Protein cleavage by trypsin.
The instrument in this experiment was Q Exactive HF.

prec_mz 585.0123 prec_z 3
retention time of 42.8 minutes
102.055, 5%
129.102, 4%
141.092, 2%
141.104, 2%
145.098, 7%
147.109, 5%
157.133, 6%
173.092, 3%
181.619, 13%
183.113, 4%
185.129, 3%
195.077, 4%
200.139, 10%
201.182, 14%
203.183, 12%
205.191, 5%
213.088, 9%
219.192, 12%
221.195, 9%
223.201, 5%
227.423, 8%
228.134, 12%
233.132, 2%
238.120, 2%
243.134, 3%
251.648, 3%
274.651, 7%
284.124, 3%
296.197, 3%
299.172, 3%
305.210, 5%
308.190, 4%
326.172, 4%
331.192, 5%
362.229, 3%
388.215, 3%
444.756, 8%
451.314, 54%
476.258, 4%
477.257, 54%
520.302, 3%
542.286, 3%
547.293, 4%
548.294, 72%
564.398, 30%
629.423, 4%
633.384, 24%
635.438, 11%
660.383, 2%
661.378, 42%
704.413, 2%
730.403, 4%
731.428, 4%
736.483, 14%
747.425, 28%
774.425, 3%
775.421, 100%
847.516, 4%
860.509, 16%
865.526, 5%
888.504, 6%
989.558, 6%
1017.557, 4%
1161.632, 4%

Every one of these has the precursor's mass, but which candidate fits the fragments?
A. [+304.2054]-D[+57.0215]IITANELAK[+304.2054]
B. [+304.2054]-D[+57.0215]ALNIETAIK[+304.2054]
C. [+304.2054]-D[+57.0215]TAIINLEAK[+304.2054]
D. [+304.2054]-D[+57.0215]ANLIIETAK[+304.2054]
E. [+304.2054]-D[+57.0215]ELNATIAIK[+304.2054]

The answer is [+304.2054]-D[+57.0215]ALNIETAIK[+304.2054], option B.

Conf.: 90%
Peak labels:
* 102.055 = imm E
* 157.133 = AL-CO internal
* 173.092 = TA internal
* 185.129 = AL internal
* 200.139 = LN-CO internal
* 228.134 = LN internal
* 243.134 = IE internal
* 299.172 = ALN internal
* 305.210 = tag ion
* 451.314 = y1+
* 477.257 = b1+
* 520.302 = a2+
* 548.294 = b2+
* 564.398 = y2+
* 633.384 = a3+
* 635.438 = y3+
* 661.378 = b3+
* 736.483 = y4+
* 747.425 = a4+
* 775.421 = b4+
* 847.516 = y5-H2O+
* 860.509 = a5+
* 865.526 = y5+
* 888.504 = b5+
* 989.558 = a6+
* 1017.557 = b6+